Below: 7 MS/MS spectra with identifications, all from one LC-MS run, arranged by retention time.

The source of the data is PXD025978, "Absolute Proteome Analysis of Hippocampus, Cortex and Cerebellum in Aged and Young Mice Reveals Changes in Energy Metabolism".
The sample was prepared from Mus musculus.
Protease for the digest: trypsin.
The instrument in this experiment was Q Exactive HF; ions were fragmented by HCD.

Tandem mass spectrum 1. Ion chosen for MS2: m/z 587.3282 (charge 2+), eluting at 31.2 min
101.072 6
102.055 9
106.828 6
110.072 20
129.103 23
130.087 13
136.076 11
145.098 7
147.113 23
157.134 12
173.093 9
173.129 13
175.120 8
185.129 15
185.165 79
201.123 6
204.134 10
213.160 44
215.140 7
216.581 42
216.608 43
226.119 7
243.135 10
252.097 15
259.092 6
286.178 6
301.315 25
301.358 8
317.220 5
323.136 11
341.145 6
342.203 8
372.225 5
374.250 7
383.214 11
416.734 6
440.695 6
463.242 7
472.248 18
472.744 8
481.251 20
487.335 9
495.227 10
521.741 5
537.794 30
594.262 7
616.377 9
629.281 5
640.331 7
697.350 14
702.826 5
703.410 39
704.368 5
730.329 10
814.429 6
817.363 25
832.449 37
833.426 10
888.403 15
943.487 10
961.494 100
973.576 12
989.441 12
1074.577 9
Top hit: VLEESELARK
How sure: confident, 99%
Ions assigned:
mz,ion
102.055,E immonium
129.103,y1-H2O
130.087,y1-NH3
147.113,y1
157.134,LA-CO internal
185.129,LA internal
185.165,a2
213.160,b2
215.140,LE-CO internal
243.135,LE internal
259.092,EE internal
342.203,b3
374.250,y3
416.734,y7 2+
472.248,y8-H2O 2+
481.251,y8 2+
487.335,y4
537.794,y9 2+
616.377,y5
703.410,y6
832.449,y7
943.487,y8-H2O
961.494,y8
1074.577,y9

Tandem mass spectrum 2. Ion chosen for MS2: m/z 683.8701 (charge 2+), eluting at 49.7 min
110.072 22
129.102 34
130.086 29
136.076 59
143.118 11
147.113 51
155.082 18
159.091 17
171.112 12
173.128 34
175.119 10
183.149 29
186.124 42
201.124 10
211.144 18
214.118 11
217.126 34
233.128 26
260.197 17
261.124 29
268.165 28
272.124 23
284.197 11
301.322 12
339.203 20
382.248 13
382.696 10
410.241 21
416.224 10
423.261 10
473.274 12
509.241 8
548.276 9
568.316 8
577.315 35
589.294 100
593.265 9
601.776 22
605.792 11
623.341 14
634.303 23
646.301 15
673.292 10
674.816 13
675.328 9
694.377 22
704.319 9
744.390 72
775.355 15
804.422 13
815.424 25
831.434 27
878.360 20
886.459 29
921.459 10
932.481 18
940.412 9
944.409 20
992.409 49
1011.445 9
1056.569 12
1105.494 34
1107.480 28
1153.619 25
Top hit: NVPGLAAPSSPTQK
How sure: confident, 99%
Ions assigned:
mz,ion
129.102,y1-H2O
130.086,y1-NH3
147.113,y1
186.124,a2
214.118,b2
268.165,PGL internal
339.203,PGLA internal
410.241,PGLAA internal
473.274,y4
568.316,y12-H2O 2+
577.315,y12 2+
744.390,y7
815.424,y8
886.459,y9
1056.569,y11
1153.619,y12
Another precursor seems to contribute: VGDYTHAAEYLK (2+, m/z 683.84): y2 260.197, b3 272.124, y3 423.261, y5 623.341, b6 673.292, y6 694.377, y7 831.434, y8 932.481, b9 944.409, b10 1107.480

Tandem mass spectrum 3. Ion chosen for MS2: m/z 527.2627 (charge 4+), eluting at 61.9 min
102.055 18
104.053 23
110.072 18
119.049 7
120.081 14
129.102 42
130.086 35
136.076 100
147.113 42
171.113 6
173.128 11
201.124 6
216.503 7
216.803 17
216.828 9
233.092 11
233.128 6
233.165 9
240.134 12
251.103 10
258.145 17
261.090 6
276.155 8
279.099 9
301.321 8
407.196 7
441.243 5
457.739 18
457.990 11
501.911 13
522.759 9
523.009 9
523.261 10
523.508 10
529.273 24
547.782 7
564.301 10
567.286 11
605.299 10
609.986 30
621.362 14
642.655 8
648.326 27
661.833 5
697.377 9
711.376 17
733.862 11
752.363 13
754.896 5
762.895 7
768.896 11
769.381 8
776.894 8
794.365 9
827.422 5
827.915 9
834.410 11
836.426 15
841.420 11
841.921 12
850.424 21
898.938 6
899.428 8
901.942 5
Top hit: YDHMRSALLERMPVMEK
How sure: probable, 90%
Ions assigned:
mz,ion
102.055,E immonium
104.053,M immonium
110.072,H immonium
129.102,y1-H2O
130.086,y1-NH3
136.076,Y immonium
147.113,y1
251.103,a2
258.145,y2-H2O
261.090,b2-H2O
276.155,y2
279.099,b2
407.196,y3
457.739,y15 4+
457.990,y15 4+ M+1
501.911,b12 3+
522.759,precursor-H2O 4+
523.009,precursor-NH3 4+
523.261,precursor-NH3 4+ M+1
523.508,precursor-NH3 4+ M+2
564.301,y14 3+
567.286,b14 3+
609.986,y15 3+
648.326,y16 3+
752.363,b12 2+
841.420,b14-H2O 2+
841.921,b14-H2O 2+ M+1
850.424,b14 2+

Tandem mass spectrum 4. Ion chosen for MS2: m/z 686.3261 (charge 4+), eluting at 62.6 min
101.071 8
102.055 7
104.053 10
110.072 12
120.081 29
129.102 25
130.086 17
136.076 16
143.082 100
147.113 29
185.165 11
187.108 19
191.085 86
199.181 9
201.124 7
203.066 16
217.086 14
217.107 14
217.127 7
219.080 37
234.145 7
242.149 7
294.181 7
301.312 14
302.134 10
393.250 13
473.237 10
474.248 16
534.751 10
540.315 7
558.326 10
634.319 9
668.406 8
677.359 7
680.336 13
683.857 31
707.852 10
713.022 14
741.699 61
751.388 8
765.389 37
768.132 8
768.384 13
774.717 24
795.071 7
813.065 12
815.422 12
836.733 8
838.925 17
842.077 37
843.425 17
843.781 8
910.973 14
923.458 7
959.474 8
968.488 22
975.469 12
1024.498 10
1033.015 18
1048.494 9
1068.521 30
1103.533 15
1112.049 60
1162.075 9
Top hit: SMSDVSAEDVQNLRQVRYEEMQK
How sure: probable, 90%
Ions assigned:
mz,ion
101.071,Q immonium
102.055,E immonium
104.053,M immonium
129.102,y1-H2O
130.086,y1-NH3
136.076,Y immonium
147.113,y1
187.108,VS internal
191.085,a2
203.066,SD internal
219.080,b2
302.134,SDV internal
683.857,y10 2+
741.699,y18 3+
774.717,y19 3+
813.065,y20 3+
842.077,y21 3+
910.973,y14 2+
959.474,y15-H2O 2+
968.488,y15 2+
1024.498,y16-NH3 2+
1033.015,y16 2+
1068.521,y17 2+
1103.533,y18-NH3 2+
1112.049,y18 2+

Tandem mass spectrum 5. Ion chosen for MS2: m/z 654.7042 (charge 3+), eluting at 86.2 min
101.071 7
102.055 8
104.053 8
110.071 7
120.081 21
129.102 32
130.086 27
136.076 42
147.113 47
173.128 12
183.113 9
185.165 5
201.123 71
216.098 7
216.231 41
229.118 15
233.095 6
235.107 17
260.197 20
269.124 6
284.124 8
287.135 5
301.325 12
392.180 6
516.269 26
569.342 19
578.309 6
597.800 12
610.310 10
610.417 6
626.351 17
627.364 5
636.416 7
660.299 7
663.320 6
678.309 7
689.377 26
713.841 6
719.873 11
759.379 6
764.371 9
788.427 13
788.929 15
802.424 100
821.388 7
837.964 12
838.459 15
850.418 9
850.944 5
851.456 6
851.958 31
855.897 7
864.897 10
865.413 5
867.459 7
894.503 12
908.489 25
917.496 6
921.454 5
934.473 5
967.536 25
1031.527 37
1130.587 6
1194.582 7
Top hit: LMRAIRVFEFGGPEVLK
How sure: probable, 90%
Ions assigned:
mz,ion
102.055,E immonium
104.053,M immonium
120.081,F immonium
129.102,y1-H2O
130.086,y1-NH3
147.113,y1
260.197,y2
284.124,GPE internal
689.377,b12 2+
802.424,b14 2+
851.958,b15 2+
Another precursor seems to contribute: DLYANTVLSGGTTMYPGIADRM[+15.9949]QK (4+, m/z 655.32): b2 229.118, b3 392.180, y4 578.309, b6 678.309, y6 764.371, y8 934.473, y9 1031.527

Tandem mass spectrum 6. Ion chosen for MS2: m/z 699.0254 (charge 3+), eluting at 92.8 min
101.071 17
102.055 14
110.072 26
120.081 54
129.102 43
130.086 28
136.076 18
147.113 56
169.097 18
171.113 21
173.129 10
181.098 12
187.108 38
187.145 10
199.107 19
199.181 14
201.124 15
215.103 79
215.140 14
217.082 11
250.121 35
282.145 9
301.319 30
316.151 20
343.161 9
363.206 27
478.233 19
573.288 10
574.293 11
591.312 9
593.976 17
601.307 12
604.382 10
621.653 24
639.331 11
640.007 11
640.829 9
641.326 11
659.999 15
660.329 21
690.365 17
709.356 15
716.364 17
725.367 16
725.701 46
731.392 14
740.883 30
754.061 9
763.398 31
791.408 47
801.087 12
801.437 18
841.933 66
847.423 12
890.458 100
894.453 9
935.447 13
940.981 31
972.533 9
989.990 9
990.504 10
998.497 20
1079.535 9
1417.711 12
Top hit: VDTPTTTVYRCGPLIDLCK
How sure: confident, 99%
Ions assigned:
mz,ion
129.102,y1-H2O
130.086,y1-NH3
136.076,Y immonium
147.113,y1
171.113,TP-CO internal
173.129,TV-CO internal
181.098,TP-H2O internal
187.108,a2
199.107,TP internal
201.124,TV internal
215.103,b2
217.082,DT internal
250.121,y2
316.151,b3
363.206,y3
478.233,y4
574.293,y5-NH3
591.312,y5
593.976,y16 3+
640.829,y11 2+
641.326,y11 2+ M+1
690.365,y12 2+
740.883,y13 2+
791.408,y14 2+
841.933,y15 2+
890.458,y16 2+
940.981,y17 2+
989.990,y18-NH3 2+
998.497,y18 2+

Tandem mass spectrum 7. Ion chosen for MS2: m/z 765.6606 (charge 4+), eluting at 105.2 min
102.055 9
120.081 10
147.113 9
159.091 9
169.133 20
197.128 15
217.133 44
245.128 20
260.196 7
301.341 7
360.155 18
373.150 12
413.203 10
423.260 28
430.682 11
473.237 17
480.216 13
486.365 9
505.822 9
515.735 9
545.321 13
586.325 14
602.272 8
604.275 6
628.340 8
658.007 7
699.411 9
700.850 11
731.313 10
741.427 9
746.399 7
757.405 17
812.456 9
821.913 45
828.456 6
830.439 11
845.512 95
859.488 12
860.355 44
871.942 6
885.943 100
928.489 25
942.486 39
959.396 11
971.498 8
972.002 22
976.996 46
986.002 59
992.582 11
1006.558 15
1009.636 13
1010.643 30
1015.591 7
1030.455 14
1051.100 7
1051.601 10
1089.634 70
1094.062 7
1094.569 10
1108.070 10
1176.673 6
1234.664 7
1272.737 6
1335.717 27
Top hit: ARNMEEEVAITRIEQLSPFPFDLLLK
How sure: confident, 99%
Ions assigned:
mz,ion
102.055,E immonium
120.081,F immonium
147.113,y1
217.133,PF-CO internal
245.128,PF internal
260.196,y2
360.155,PFD internal
423.260,y7 2+
430.682,b7 2+
473.237,PFDL internal
480.216,b8 2+
486.365,y4
515.735,b9 2+
545.321,y9 2+
586.325,PFDLL internal
602.272,b5
604.275,PFPFD internal
699.411,PFDLLL internal
700.850,b12 2+
731.313,b6
821.913,b14 2+
845.512,y7
860.355,b7
885.943,b15 2+
942.486,b16 2+
976.996,b17-H2O 2+
986.002,b17 2+
992.582,y8
1015.591,y17 2+
1030.455,b9
1051.100,y18 2+
1051.601,y18 2+ M+1
1089.634,y9
1108.070,b19 2+
1176.673,y10